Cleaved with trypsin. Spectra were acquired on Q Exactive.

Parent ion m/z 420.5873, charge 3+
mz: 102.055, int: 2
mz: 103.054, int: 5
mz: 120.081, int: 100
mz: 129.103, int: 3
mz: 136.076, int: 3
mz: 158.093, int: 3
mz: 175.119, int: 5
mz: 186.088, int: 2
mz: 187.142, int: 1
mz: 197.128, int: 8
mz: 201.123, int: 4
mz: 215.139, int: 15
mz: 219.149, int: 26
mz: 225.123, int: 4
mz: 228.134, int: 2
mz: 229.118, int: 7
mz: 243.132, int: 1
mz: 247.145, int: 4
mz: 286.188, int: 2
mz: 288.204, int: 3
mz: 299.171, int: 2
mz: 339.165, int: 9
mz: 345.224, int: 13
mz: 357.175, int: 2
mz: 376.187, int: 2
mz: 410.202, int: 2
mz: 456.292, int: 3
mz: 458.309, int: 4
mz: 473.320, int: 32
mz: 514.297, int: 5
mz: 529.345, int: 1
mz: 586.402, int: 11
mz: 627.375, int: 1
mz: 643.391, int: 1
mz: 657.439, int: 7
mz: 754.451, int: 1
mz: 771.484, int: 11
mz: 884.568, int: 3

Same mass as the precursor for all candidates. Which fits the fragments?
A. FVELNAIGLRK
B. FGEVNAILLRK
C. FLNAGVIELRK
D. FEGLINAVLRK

Answer A: FVELNAIGLRK.

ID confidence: secure
Ions assigned: 120.081 = immonium F, 473.320 = y4+, 219.149 = a2+, 215.139 = int EL-CO, 586.402 = y5+, 771.484 = y7+, 339.165 = int ELN-H2O, 657.439 = y6+, 229.118 = int VE, 201.123 = int VE-CO, 247.145 = b2+, 225.123 = int EL-H2O, 158.093 = int NA-CO, 884.568 = y8+, 129.103 = y1-H2O+, 456.292 = y4-NH3+, 102.055 = immonium E, 299.171 = int LNA, 186.088 = int NA, 376.187 = b3+, 228.134 = int LN, 357.175 = int ELN, 286.188 = y2-NH3+, 754.451 = y7-NH3+, 243.132 = int EL